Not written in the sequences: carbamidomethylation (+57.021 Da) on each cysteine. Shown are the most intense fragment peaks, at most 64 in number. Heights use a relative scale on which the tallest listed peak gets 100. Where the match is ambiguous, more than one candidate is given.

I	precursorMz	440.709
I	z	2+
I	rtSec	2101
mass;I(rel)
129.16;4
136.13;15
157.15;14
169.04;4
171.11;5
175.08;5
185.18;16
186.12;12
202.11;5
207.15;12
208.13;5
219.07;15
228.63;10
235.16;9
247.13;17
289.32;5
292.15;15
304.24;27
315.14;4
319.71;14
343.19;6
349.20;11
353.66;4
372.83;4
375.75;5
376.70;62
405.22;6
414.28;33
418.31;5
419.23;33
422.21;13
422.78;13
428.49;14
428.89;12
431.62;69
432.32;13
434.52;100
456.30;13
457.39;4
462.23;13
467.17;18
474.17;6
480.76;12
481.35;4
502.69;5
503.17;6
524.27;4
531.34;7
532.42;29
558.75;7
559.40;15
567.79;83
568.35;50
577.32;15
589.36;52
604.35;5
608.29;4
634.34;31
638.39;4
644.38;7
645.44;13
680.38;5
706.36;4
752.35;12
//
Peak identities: [(175.08, "y1 +R"), (304.24, "y2 +E"), (419.23, "y3 +D"), (532.42, "y4 +L"), (589.36, "y5 +G"), (752.35, "y6 +Y"), (376.70, "y6 2+"), (405.22, "y7 2+ +G"), (129.16, "b2 +AG"), (292.15, "b3 +Y"), (349.20, "b4 +G"), (462.23, "b5 +L"), (577.32, "b6 +D"), (706.36, "b7 +E"), (157.15, "y1-H2O"), (559.40, "b6-H2O"), (431.62, "precursor-H2O 2+"), (136.13, "imm. Y")]
First choice: AGYGLDER
Confidence: 99%
Modifications: none
Formula: C37H57N11O14
Theoretical neutral mass: 879.4086 Da
Intensity explained: 38%
Taxon: Prymnesium parvum
Neutral mass: 879.403 Da
Order taken from the database: none

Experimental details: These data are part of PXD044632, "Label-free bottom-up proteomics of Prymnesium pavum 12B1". Sample from Prymnesium parvum. The sample: strain: 12B1; material: lyophilized cell pellet; extract: tryptic peptides (urea/SDS lysate). Digestion: trypsin. Spectra were acquired by CID fragmentation; the instrument was Orbitrap Fusion. MS2 resolution: low (0.5 m/z tolerance).